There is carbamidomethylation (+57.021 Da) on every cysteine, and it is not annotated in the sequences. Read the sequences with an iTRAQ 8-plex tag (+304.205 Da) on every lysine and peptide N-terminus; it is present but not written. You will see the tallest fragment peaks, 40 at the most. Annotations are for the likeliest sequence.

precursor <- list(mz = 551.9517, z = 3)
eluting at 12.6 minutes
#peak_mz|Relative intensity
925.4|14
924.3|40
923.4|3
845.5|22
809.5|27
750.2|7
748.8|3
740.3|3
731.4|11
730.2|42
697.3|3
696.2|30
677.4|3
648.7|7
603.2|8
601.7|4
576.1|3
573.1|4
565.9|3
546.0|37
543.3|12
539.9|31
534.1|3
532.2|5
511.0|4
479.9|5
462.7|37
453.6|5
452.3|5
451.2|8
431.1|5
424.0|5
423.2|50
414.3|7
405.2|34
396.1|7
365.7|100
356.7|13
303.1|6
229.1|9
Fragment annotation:
mz,ion
303.1,y2
431.1,y3
532.2,y4
730.2,y6
365.7,y6++
845.5,y7
423.2,y7++
479.9,y8++
601.7,y10++
696.2,b3
809.5,b4
405.2,b4++
924.3,b5
462.7,b5++
740.3,b10++
356.7,y6-H2O++
453.6,b5-H2O++
603.2,b8-H2O++
546.0,precursor-H2O+++
697.3,b3 isotope
731.4,y6 isotope
925.4,b5 isotope
Shortlist:
- FDEIDPTTQQR: 99%
Mods: only the fixed ones
Formula: C64[13C]7H112N19[15N]O25
Monoisotopic mass: 1652.8313 Da
Intensity explained: 80%
From protein: Transcription elongation factor SPT5 (SPT5, P27692)
Residues: 425-435
Organism: Saccharomyces cerevisiae
Measured neutral mass: 1652.833 Da

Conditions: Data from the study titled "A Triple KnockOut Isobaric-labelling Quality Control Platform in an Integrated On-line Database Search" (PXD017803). Sampled organism(s): Saccharomyces cerevisiae. enzyme=trypsin. Fragmented by CID. Fragment masses are of low resolution, good to about 0.5 m/z.